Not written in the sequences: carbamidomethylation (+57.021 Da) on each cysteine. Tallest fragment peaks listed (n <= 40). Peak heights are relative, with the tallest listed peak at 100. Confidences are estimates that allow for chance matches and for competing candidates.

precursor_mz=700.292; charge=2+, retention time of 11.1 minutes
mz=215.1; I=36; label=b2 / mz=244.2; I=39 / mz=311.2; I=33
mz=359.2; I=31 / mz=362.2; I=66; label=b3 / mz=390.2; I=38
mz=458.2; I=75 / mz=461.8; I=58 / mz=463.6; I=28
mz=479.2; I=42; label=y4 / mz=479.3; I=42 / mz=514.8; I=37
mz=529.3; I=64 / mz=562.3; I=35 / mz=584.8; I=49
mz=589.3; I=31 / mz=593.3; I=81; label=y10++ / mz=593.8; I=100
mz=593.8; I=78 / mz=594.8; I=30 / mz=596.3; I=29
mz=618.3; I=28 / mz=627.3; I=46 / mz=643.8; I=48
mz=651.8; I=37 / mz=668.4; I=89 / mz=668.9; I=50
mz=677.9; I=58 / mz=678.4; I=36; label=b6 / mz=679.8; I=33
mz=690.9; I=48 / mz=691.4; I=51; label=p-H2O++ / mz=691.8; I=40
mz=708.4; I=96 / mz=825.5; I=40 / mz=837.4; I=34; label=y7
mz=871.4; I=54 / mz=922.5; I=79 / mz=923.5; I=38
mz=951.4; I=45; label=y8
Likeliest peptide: DVFSNDNENMSK 99%
Elemental formula: C56H86N16O24S; Intensity explained: 20%; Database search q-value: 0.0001; Protein's organism: Saccharomyces cerevisiae; Precursor neutral mass: 1398.569 Da; Residues the ladder does not order: D1-V2, N7-E8, N9-K12

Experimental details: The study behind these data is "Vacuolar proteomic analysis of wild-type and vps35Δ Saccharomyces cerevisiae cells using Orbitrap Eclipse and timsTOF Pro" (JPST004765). The biological material was derived from Saccharomyces cerevisiae. Vacuoles isolated from stationary-phase yeast cells; label-free LC-MS/MS acquired on Orbitrap Eclipse and timsTOF Pro for cross-validation. Conditions of this sample: strain: BY4741; material: isolated vacuoles; genotype: vps35 deletion; time: stationary phase. Enzyme used for proteolysis: trypsin. Fragments were measured at unit resolution, so match them within 0.5 m/z.